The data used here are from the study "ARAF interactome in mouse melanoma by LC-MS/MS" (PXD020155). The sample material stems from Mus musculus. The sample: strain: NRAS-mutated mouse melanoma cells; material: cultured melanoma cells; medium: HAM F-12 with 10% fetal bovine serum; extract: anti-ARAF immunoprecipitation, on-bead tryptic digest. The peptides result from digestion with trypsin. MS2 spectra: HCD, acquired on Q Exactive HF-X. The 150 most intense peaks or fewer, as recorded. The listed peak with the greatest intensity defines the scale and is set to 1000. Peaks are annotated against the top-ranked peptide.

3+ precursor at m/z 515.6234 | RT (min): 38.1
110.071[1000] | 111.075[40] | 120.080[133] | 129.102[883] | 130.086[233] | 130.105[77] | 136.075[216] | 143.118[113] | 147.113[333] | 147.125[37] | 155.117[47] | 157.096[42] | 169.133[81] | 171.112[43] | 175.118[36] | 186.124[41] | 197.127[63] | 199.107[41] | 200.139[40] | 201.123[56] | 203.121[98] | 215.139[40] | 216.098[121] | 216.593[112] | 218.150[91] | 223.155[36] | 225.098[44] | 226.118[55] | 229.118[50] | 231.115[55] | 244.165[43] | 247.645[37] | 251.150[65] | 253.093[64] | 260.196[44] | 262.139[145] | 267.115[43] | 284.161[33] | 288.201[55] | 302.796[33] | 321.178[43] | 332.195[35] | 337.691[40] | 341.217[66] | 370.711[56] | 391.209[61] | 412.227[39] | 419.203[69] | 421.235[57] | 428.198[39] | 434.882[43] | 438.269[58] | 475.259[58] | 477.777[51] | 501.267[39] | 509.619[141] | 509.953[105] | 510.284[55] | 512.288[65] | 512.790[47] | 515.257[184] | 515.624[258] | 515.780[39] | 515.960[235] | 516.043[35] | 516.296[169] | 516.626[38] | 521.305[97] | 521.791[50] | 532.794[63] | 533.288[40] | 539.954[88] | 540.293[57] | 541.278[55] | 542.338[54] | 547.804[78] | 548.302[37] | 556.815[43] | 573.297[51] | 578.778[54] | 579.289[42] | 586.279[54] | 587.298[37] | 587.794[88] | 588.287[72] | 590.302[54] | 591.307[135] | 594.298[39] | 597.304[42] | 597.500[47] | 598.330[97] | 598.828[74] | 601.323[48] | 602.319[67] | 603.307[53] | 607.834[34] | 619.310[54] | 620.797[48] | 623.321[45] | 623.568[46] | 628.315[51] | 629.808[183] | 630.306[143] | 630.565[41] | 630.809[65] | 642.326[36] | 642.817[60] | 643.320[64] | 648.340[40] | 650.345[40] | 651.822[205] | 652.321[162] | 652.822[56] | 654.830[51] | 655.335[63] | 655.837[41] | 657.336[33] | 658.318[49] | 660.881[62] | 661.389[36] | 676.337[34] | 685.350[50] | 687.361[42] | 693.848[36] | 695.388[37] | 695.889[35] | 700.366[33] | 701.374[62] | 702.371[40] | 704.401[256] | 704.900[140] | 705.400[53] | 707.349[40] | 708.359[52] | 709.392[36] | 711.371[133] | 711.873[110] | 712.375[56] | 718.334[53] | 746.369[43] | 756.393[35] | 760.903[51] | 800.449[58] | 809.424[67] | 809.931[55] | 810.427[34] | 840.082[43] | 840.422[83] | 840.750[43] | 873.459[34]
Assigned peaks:
- H immonium, 110.071
- H immonium isotope, 111.075
- F immonium, 120.080
- y(1)-H2O, 129.102
- y(1)-NH3, 130.086
- y(1)-H2O isotope, 130.105
- y(1), 147.113
- y(2)-H2O, 200.139
- y(2)-NH3, 201.123
- y(2), 218.150
- b(2), 225.098
- b(4)++, 247.645
- b(5)++, 321.178
- y(3), 332.195
- b(6)++, 370.711
- b(7)-H2O++, 412.227
- b(7)++, 421.235
- b(8)++, 477.777
- prec-H2O+++, 509.619
- prec-H2O+++ isotope, 509.953
- prec-H2O+++ 2nd isotope, 510.284
- b(9)-H2O++, 512.288
- b(9)-H2O++ isotope, 512.790
- prec+++, 515.624
- prec+++ isotope, 515.960
- prec+++ 2nd isotope, 516.296
- prec+++ 3rd isotope, 516.626
- b(10)-H2O++, 547.804
- b(10)-H2O++ isotope, 548.302
- b(10)++, 556.815
- y(6)-H2O, 573.297
- y(6), 591.307
- b(11)-H2O++, 598.330
- b(11)-H2O++ isotope, 598.828
- y(12)++, 660.881
- y(12)++ isotope, 661.389
- y(7)-NH3, 687.361
- y(13)-H2O++, 695.388
- y(13)-H2O++ isotope, 695.889
- y(7), 704.401
- y(7) isotope, 705.400
Suggested sequence: HSIRFVTLSATNAK
Estimated probability: 0.99
Calculated mass: 1543.8471 Da | Precursor mass error: +0.8 ppm | Intensity explained: 44% | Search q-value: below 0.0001 | Protein: ATPase WRNIP1 (Wrnip1, Q91XU0) | Residues: 283-296 | Order not fixed by the main ion series: H1-S2, I3-R4, S9-A10